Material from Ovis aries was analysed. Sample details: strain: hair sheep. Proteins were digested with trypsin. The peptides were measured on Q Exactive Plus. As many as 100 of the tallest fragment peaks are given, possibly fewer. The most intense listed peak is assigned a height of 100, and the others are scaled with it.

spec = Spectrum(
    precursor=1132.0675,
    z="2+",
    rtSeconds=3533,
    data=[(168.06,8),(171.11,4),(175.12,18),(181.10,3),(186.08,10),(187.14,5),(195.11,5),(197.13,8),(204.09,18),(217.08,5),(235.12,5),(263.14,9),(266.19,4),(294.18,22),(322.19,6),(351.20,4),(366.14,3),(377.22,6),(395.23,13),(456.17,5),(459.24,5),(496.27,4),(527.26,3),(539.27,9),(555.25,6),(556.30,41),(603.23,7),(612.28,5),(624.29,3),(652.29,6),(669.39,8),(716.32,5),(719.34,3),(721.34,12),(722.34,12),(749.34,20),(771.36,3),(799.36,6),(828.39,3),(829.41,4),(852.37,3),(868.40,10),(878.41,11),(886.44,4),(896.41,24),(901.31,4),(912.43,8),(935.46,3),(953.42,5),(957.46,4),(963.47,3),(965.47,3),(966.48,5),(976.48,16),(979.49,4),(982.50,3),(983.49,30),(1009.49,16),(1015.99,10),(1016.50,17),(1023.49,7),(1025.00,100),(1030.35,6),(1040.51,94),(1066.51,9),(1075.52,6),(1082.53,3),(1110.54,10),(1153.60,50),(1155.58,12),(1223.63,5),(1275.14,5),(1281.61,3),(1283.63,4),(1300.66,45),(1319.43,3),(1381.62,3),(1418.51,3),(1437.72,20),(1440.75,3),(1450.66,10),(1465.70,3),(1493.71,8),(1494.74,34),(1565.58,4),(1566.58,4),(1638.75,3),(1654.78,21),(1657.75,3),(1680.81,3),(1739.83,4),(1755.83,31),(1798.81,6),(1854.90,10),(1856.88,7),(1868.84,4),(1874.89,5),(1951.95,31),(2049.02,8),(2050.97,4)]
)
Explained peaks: 175.12 y1 +R, 322.19 y2 +F, 459.24 y3 +H, 556.30 y4 +P, 669.39 y5 +L, 829.41 y6 +C(cam), 886.44 y7 +G, 983.49 y8 +P, 1040.51 y9 +G, 1153.60 y10 +I, 1300.66 y11 +F, 1437.72 y12 +H, 1494.74 y13 +G, 1654.78 y14 +C(cam), 1755.83 y15 +T, 878.41 y15 2+, 1854.90 y16 +V, 1951.95 y17 +P, 976.48 y17 2+, 2049.02 y18 +P, 1025.00 y18 2+, 1075.52 y19 2+ +T, 963.47 b9, 1110.54 b10 +F, 1223.63 b11 +I, 539.27 y4-NH3, 1023.49 y9-NH3, 1283.63 y11-NH3, 1015.99 y18-H2O 2+, 1016.50 y18-NH3 2+, 1066.51 y19-H2O 2+, 197.13 b2-H2O, 294.18 b3-H2O, 187.14 a2, 171.11 IG internal, 195.11 PP internal, 235.12 PH internal, 395.23 TPPV internal, 456.17 TC(cam)GH internal, 612.28 PPVTC(cam)G internal, 652.29 PVTC(cam)GH internal
Suggested sequence: ITPPVTC(cam)GHFIGPGC(cam)LPHFR [confident]
Formula: C103H155N29O25S2
Calculated mass: 2262.1190 Da
Intensity explained: 67%
Cleavages seen: 19 of 19
Protein: Acrosin (JEQ12_015287, A0A836D4Z8)
Observed mass: 2262.120 Da
Order taken from the database: none